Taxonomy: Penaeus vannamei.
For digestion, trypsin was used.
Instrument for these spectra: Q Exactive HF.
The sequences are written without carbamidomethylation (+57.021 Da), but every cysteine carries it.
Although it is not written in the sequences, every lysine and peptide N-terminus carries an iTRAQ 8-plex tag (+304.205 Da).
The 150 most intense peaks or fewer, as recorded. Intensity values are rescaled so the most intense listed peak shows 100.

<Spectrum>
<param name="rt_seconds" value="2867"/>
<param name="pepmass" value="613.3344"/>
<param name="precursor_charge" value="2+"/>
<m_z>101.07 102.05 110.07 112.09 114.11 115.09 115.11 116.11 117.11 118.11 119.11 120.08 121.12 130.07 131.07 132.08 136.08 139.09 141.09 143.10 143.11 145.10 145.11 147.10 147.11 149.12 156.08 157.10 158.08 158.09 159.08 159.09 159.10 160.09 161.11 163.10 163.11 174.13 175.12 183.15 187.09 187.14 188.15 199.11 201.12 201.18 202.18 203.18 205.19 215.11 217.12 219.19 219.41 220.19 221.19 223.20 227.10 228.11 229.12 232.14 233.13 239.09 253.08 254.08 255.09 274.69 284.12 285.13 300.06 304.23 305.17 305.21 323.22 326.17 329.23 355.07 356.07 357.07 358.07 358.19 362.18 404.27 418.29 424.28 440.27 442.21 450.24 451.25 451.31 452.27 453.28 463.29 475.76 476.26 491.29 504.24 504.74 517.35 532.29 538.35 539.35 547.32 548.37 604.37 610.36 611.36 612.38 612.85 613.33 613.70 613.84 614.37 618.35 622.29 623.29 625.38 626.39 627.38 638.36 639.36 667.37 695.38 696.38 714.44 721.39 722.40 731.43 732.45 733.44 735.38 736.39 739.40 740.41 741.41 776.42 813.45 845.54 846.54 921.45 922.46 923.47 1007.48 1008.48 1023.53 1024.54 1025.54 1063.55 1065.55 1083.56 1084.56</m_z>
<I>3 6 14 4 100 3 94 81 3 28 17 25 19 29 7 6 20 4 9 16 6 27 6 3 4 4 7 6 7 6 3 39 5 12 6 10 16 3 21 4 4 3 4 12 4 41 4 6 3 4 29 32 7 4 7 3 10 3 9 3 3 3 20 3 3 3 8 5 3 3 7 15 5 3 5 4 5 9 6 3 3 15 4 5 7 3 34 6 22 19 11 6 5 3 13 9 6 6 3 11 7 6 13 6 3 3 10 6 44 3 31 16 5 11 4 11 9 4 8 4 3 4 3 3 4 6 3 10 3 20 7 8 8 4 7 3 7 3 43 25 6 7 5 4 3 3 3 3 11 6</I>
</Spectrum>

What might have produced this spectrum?
WIGDAFGR [good]

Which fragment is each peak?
[(114.11, "reporter"), (115.11, "reporter"), (116.11, "reporter"), (613.33, "precursor(2+)"), (159.09, "imm(W)"), (450.24, "y4"), (613.84, "precursor(2+) iso1"), (118.11, "reporter"), (175.12, "y1"), (735.38, "y7"), (121.12, "reporter"), (119.11, "reporter"), (491.29, "b1"), (622.29, "y6"), (776.42, "b4"), (158.09, "y1-NH3"), (463.29, "a1"), (451.25, "y4 iso1"), (604.37, "b2"), (112.09, "imm(R-NH3)"), (215.11, "y2-NH3"), (623.29, "y6 iso1"), (117.11, "reporter"), (362.18, "y3-NH3"), (232.14, "y2")]

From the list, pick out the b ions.
b1, b2 and b4.

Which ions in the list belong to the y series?
y1, y2, y4, y6 and y7.

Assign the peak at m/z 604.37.
The ion b2 accounts for m/z 604.37: the first 2 residues (WI), charge 1+.